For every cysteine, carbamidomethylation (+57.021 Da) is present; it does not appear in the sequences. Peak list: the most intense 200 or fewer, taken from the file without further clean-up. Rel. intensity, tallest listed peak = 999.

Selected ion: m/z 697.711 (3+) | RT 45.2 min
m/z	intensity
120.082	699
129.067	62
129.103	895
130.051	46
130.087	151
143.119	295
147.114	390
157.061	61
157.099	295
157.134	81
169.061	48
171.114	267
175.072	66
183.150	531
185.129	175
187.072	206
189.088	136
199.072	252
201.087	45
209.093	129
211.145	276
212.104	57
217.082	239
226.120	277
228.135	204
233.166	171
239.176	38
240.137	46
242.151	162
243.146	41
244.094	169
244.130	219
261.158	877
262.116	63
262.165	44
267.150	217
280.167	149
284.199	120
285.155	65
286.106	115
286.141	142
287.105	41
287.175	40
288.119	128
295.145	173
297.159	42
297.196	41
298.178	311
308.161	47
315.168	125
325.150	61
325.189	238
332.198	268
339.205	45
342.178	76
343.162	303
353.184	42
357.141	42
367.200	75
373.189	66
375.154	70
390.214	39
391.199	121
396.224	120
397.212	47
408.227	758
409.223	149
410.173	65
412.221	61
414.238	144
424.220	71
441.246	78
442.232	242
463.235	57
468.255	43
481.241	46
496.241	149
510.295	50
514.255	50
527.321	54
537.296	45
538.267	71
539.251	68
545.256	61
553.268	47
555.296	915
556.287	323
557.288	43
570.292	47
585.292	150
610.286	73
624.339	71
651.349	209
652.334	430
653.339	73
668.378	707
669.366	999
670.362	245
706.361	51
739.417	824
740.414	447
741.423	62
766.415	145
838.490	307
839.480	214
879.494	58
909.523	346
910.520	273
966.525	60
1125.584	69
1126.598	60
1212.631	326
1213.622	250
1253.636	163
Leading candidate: VGQ(deam)GVINPLSSEAVALFFNK
Probability: 0.85
Other candidates: VGQGVIN(deam)PLSSEAVALFFNK [0.15]
The doubt is over which residue is modified.
Modified residues: deamidation on Q3
Molecular formula: C96H151N23O29
Calculated mass: 2090.1048 Da
Intensity explained: 81%
Backbone bonds with an ion: 16 of 19
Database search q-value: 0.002
Protein match: Scleritin (I1VRM5)
Neutral mass: 2090.111 Da
Peak assignments (top candidate): {"669.366": "b7", "555.296": "y4", "129.103": "a2", "261.158": "y2", "739.417": "y6", "408.227": "y3", "668.378": "y5", "120.082": "imm(F)", "183.150": "PL-CO internal", "740.414": "y6 isotope", "652.334": "b7-NH3", "147.114": "y1", "909.523": "y8", "1212.631": "y11", "298.178": "PLS internal", "838.490": "y7", "343.162": "b4", "157.099": "b2", "143.119": "AV-CO internal", "211.145": "PL internal", "910.520": "y8 isotope", "332.198": "ALF internal", "171.114": "AV internal", "199.072": "SE-H2O internal", "442.232": "b5", "217.082": "SE internal", "325.189": "INP internal", "244.130": "y2-NH3", "267.150": "FF-CO internal", "651.349": "b7-H2O", "187.072": "GQ(deam) internal", "228.135": "IN internal", "185.129": "AL internal", "295.145": "FF internal", "244.094": "GQ(deam)G internal", "1253.636": "b13", "242.151": "AVA internal", "130.087": "y1-NH3", "585.292": "PLSSEA internal", "280.167": "PLS-H2O internal", "766.415": "b8", "414.238": "a5", "286.141": "b3", "189.088": "SE-CO internal", "288.119": "SEA internal", "315.168": "a4", "391.199": "y3-NH3", "284.199": "VAL internal", "157.134": "AL-CO internal", "653.339": "b7-NH3 isotope", "424.220": "b5-H2O", "538.267": "y4-NH3", "375.154": "SSEA internal", "1125.584": "y10", "175.072": "SS internal", "741.423": "y6 2nd isotope", "157.061": "SS-H2O internal", "325.150": "b4-H2O", "412.221": "NPLS internal", "966.525": "b10", "879.494": "b9", "212.104": "NP internal", "514.255": "PLSSE internal", "201.087": "EA internal", "243.146": "y2-H2O", "390.214": "y3-H2O"}

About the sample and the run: The sample is from Corallium rubrum. The sample: material: axial skeleton; extract: soluble organic matrix (acetic acid soluble); setting: aquarium-cultured colonies, 18 °C seawater. The proteins were cleaved with trypsin. Mass spectrometer: Q Exactive HF.